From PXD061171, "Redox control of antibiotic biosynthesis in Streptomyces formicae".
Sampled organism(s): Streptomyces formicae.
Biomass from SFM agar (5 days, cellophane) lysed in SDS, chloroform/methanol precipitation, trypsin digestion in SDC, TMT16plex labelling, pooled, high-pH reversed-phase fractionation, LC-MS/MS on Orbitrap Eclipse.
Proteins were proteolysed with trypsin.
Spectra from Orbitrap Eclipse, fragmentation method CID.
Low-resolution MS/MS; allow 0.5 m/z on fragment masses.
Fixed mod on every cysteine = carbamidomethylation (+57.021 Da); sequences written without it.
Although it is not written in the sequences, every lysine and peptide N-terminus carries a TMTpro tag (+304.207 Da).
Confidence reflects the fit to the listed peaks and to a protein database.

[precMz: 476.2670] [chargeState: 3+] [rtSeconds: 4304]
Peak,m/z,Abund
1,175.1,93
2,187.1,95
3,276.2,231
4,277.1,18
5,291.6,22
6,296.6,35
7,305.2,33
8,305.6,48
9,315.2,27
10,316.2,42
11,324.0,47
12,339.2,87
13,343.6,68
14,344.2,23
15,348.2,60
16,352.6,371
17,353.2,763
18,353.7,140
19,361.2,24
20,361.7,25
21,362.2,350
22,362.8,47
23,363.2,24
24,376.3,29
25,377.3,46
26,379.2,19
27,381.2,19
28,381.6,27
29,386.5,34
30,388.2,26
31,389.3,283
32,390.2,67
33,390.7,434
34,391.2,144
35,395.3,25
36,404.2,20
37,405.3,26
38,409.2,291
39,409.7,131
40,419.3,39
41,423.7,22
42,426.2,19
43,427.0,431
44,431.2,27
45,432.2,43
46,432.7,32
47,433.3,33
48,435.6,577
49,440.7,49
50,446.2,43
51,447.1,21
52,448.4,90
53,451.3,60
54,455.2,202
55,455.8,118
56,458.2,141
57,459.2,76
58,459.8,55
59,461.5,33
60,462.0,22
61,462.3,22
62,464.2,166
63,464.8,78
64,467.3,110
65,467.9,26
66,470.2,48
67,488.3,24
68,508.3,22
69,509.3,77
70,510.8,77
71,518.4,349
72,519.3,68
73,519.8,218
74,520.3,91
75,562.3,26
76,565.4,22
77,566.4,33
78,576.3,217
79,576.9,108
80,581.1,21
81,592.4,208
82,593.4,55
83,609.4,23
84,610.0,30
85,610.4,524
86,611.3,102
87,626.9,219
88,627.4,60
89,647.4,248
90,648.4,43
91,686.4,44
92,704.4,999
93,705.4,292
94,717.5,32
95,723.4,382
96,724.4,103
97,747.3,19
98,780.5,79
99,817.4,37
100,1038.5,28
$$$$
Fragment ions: y6 704.4 | b3 610.4 | b5^2+ 390.7 | b4 723.4 | y6^2+ 352.6 | b1 362.2 | y4 518.4 | y6 isotope 705.4 | y7^2+ 409.2 | y3 389.3 | y5 647.4 | y2 276.2 | b9^2+ 626.9 | b7^2+ 519.8 | b8^2+ 576.3 | b3-18 592.4 | b6^2+ 455.2 | b4 isotope 724.4 | b3 isotope 611.3 | y1 175.1 | b5 780.5 | b2 509.3 | y4 isotope 519.3 | y3 isotope 390.2 | y8^2+ 459.8 | b3-18 isotope 593.4 | y5 isotope 648.4 | y7 817.4 | b7 1038.5
Proposed sequence: GFTIGEEITR (0.99)
Explained intensity: 56% | Source protein: Putative restriction endonuclease domain-containing protein (KY5_3333c, A0A291Q9G7) | Taxon: Streptomyces formicae | Order taken from the database: none